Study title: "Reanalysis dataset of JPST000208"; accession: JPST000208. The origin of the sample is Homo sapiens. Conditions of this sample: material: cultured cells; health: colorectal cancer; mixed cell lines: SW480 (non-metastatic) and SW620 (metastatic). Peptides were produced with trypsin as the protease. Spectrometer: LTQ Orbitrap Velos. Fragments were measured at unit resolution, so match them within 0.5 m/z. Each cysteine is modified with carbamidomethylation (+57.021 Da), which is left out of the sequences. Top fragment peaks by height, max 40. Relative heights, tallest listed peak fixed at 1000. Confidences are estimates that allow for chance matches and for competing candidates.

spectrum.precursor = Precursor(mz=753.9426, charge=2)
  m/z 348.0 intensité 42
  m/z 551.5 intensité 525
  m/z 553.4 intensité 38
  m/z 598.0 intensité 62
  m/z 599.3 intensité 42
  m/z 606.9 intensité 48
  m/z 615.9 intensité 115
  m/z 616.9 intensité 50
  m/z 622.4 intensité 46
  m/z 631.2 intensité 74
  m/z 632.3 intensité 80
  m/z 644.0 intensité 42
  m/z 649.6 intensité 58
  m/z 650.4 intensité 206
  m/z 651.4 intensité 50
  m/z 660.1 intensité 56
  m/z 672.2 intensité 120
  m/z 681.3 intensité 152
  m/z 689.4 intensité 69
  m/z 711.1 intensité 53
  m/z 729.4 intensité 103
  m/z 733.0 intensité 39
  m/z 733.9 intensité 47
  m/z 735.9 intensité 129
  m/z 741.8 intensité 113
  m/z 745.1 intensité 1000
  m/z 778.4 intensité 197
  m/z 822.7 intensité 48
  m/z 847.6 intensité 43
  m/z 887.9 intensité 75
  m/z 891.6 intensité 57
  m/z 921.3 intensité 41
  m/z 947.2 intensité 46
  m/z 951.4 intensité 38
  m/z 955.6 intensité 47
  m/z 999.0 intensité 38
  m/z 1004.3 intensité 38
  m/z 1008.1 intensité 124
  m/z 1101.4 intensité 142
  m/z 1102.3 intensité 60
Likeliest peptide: EFEPLLKPHVAVK
ID confidence: high
Mods: none
Formula: C72H115N17O18
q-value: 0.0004
Protein match: UDP-N-acetylhexosamine pyrophosphorylase-like protein 1 (UAP1L1, Q3KQV9)
Residues: 347-359
Species: Homo sapiens
Observed mass: 1505.871 Da
Order not shown by the fragments: P4-L5, H9-K13
Fragment annotation: precursor-H2O++ (745.1), y10++ (551.5), y6+ (650.4), y7+ (778.4), y10+ (1101.4), y11++ (615.9), b6+ (729.4), y12++ (689.4), y10+ M+1 (1102.3), y8+ (891.6), y6+ M+1 (651.4), y5+ (553.4)